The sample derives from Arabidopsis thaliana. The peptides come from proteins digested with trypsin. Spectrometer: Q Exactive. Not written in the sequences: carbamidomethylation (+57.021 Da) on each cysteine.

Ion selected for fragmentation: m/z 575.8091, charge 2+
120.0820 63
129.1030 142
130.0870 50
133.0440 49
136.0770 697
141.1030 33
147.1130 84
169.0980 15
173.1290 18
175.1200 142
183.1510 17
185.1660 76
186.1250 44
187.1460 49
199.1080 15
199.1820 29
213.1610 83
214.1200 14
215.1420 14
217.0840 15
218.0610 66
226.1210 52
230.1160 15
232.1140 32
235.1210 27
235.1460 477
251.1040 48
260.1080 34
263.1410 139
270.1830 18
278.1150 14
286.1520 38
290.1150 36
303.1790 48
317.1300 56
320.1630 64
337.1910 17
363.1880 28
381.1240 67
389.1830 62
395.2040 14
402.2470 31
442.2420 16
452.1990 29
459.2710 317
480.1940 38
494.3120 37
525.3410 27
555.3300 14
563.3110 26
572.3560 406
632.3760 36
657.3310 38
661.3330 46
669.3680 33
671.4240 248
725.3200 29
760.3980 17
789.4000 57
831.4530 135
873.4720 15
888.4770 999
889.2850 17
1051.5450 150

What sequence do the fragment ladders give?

Precursor record: m/z 575.8091 | charge 2+ | neutral mass 1149.604 Da.

With water plus a proton (19.018) as the starting point, the y ladder from the C-terminus reads:
y1 175.1200: +156.1022 = R
y2 303.1790: +128.0590 = Q
y3 402.2470: +99.0680 = V
y4 459.2710: +57.0240 = G
y5 572.3560: +113.0850 = L/I
y6 671.4240: +99.0680 = V
y7 831.4530: +160.0290 = C(+57.02)
y8 888.4770: +57.0240 = G
y9 1051.5450: +163.0680 = Y
The last y ion falls 99.07 short of MH+, which corresponds to V

b series, N-terminal end first, starting from the mass of a proton (1.007):
b2 263.1410: +262.1337 = a gap, perhaps V + Y
b3 320.1630: +57.0220 = G
b4 480.1940: +160.0310 = C(+57.02)

Result: VYGCVIGVQR, 1149.596 Da (calculated). The mass differences alone cannot distinguish L from I.

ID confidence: near certain, 99%
Ion assignments: Imm-C(cam) at 133.0440; Imm-Y at 136.0770; y1 at 175.1200; int VI-CO at 185.1660; int VI at 213.1610; int GC at 218.0610; int CV-CO at 232.1140; a2 at 235.1460; int CV at 260.1080; b2 at 263.1410; int VIG at 270.1830; y2-NH3 at 286.1520; y2 at 303.1790; int GCV at 317.1300; b3 at 320.1630; int YGC at 381.1240; y3 at 402.2470; y4-NH3 at 442.2420; a4 at 452.1990; y4 at 459.2710; b4 at 480.1940; y5-NH3 at 555.3300; y5 at 572.3560; y6 at 671.4240; y7 at 831.4530; y8 at 888.4770; y9 at 1051.5450